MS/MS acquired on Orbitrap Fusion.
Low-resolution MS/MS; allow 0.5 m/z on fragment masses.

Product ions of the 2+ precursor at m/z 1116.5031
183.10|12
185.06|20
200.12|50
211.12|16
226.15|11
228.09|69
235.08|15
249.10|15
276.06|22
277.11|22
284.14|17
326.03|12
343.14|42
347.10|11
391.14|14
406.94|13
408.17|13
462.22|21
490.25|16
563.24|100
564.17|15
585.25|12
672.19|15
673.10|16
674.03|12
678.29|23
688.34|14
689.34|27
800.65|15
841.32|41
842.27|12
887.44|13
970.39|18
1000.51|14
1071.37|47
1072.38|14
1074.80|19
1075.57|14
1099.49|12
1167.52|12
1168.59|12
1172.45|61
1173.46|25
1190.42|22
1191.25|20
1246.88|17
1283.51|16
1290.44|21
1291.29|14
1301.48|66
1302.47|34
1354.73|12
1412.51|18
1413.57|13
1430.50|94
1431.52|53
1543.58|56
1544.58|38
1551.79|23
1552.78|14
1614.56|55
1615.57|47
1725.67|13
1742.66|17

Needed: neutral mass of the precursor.
The m/z less the proton mass (1.00728), all multiplied by 2, is 2230.992 Da.

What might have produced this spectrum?
NLDFQALEETTEYDGGYTR[Label:13C(6)15N(4)], 0.99

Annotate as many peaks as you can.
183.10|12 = n/a
185.06|20 = y1
200.12|50 = a2
211.12|16 = b2-NH3
226.15|11 = n/a
228.09|69 = b2
235.08|15 = n/a
249.10|15 = n/a
276.06|22 = n/a
277.11|22 = n/a
284.14|17 = n/a
326.03|12 = b3-NH3
343.14|42 = b3
347.10|11 = n/a
391.14|14 = n/a
406.94|13 = n/a
408.17|13 = n/a
462.22|21 = a4
490.25|16 = b4
563.24|100 = y5
564.17|15 = y5 isotope
585.25|12 = n/a
672.19|15 = b6-NH3
673.10|16 = n/a
674.03|12 = n/a
678.29|23 = y6
688.34|14 = n/a
689.34|27 = b6
800.65|15 = n/a
841.32|41 = y7
842.27|12 = y7 isotope
887.44|13 = n/a
970.39|18 = y8
1000.51|14 = n/a
1071.37|47 = y9
1072.38|14 = y9 isotope
1074.80|19 = n/a
1075.57|14 = n/a
1099.49|12 = n/a
1167.52|12 = n/a
1168.59|12 = n/a
1172.45|61 = y10
1173.46|25 = y10 isotope
1190.42|22 = n/a
1191.25|20 = n/a
1246.88|17 = n/a
1283.51|16 = y11-H2O
1290.44|21 = n/a
1291.29|14 = n/a
1301.48|66 = y11
1302.47|34 = y11 isotope
1354.73|12 = n/a
1412.51|18 = y12-H2O
1413.57|13 = y12-H2O isotope
1430.50|94 = y12
1431.52|53 = y12 isotope
1543.58|56 = y13
1544.58|38 = y13 isotope
1551.79|23 = n/a
1552.78|14 = n/a
1614.56|55 = y14
1615.57|47 = y14 isotope
1725.67|13 = y15-NH3
1742.66|17 = y15

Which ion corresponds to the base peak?
Identity of m/z 563.24: y5 - the last 5 residues (GGYTR), charge 1+.